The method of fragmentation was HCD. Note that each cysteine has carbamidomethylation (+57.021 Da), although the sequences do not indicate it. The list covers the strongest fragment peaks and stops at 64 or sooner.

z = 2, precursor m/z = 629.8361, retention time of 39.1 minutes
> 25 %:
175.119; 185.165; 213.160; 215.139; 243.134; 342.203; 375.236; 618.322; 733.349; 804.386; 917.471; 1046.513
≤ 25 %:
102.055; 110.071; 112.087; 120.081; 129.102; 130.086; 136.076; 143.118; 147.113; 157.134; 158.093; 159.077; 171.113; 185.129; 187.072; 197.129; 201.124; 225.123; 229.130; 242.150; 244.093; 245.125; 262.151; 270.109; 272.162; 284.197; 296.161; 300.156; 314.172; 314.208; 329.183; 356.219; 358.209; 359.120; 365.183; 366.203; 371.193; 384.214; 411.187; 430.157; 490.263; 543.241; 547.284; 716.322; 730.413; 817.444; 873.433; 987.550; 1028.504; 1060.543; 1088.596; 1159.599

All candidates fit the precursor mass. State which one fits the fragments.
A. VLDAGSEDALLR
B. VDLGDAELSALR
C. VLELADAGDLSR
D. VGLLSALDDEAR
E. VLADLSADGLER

Choose C, VLELADAGDLSR.

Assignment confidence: very high, 99%
Peaks accounted for:
m/z 175.119: y1+
m/z 262.151: y2+
m/z 375.236: y3+
m/z 490.263: y4+
m/z 547.284: y5+
m/z 618.322: y6+
m/z 733.349: y7+
m/z 804.386: y8+
m/z 917.471: y9+
m/z 1046.513: y10+
m/z 1159.599: y11+
m/z 213.160: b2+
m/z 342.203: b3+
m/z 158.093: y1-NH3+
m/z 245.125: y2-NH3+
m/z 358.209: y3-NH3+
m/z 716.322: y7-NH3+
m/z 1028.504: y10-H2O+
m/z 185.165: a2+
m/z 314.208: a3+
m/z 157.134: internal-LA-CO
m/z 159.077: internal-AD-CO
m/z 185.129: internal-LA
m/z 187.072: internal-AD
m/z 201.124: internal-LS
m/z 215.139: internal-LE-CO
m/z 225.123: internal-LE-H2O
m/z 243.134: internal-LE
m/z 244.093: internal-DAG
m/z 296.161: internal-ELA-H2O
m/z 300.156: internal-LAD
m/z 314.172: internal-ELA
m/z 356.219: internal-LEL
m/z 359.120: internal-DAGD
m/z 371.193: internal-LADA
m/z 102.055: immonium E
m/z 112.087: immonium R-NH3